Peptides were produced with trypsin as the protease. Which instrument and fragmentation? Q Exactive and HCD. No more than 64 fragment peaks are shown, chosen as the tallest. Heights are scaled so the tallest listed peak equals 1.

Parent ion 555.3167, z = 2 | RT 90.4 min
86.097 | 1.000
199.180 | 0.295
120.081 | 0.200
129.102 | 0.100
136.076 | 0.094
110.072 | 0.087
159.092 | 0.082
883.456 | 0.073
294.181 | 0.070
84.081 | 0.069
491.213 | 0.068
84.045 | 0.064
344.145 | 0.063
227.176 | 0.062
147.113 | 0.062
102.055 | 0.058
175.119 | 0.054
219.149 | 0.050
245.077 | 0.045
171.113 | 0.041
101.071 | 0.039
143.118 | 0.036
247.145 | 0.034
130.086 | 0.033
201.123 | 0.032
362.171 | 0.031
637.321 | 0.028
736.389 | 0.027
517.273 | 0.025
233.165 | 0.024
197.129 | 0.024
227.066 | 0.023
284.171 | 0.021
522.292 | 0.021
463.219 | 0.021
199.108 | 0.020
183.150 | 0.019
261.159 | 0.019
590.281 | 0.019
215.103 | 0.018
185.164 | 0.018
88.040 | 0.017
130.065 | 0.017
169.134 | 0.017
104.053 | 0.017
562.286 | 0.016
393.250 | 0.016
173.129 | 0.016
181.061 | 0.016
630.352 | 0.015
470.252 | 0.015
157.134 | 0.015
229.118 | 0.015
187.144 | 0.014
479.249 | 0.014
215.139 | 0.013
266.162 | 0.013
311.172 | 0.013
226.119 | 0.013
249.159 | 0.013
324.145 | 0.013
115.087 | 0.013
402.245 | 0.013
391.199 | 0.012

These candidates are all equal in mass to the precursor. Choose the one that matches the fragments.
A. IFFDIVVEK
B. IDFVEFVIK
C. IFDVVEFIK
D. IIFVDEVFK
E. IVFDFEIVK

D fits best. Ion types: b and y; matched: 2 for A, 2 for B, 2 for C, 8 for D and 1 for E.

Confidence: 0.99
Ion assignments: immonium L/I at 86.097 | a2 at 199.180 | immonium F at 120.081 | y1-H2O at 129.102 | y7 at 883.456 | y2 at 294.181 | immonium K-NH3 at 84.081 | FVDE internal at 491.213 | immonium E-H2O at 84.045 | VDE internal at 344.145 | b2 at 227.176 | y1 at 147.113 | immonium E at 102.055 | FV-CO internal at 219.149 | DE internal at 245.077 | FV internal at 247.145 | y1-NH3 at 130.086 | EV-CO internal at 201.123 | FVD internal at 362.171 | y5 at 637.321 | y6 at 736.389 | IF-CO internal at 233.165 | DE-H2O internal at 227.066 | y4 at 522.292 | IF internal at 261.159 | VD internal at 215.103 | immonium D at 88.040 | y3 at 393.250 | EV internal at 229.118